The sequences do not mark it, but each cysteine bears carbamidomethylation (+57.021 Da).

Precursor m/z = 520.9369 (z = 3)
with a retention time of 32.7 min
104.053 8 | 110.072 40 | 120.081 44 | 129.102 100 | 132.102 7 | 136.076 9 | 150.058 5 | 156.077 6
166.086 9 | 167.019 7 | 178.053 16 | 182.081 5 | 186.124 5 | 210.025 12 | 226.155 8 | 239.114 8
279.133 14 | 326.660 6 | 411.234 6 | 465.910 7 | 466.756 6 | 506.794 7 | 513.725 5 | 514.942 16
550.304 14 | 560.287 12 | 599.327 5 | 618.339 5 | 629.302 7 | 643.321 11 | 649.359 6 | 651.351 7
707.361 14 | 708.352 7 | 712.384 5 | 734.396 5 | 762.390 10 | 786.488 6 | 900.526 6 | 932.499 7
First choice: FKDTHPKFPAGGKM [highly likely, 90%]
Chemical formula: C72H109N19O18S
Calculated monoisotopic mass: 1559.7919 Da
Mass error: -1.9 ppm
Share of listed intensity explained: 38%
Bond coverage: 5 of 13
Protein: NADH-cytochrome b5 reductase 3 (CYB5R3, P00387)
Taxon: Homo sapiens
Termini: one end was not made by the enzyme
Order not fixed by the main ion series: F1-K2, D3-H5, P6-K7, P9-K13
Annotation: F immonium (120.081), H immonium (110.072), precursor-H2O^3 (514.942), y7 (707.361), y6 (560.287), y12^2 (643.321), M immonium (104.053), y9 (932.499), b5 (629.302), b6-H2O (708.352), y9^2 (466.756), int. PAGGK (411.234), y1 (150.058)

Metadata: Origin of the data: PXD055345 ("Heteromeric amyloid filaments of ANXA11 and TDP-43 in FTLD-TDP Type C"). The biological material was derived from Homo sapiens. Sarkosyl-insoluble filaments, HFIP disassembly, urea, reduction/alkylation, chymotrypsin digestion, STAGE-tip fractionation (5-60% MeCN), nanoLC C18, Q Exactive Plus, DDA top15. Recorded for this sample: material: prefrontal cortex, sarkosyl-insoluble filament extract; clinical group: FTLD-TDP type C; extract: sarkosyl-insoluble, chymotrypsin digest; fraction: 2. Cleavage enzyme: chymotrypsin. Fragmentation was carried out by HCD, with Q Exactive Plus as the instrument.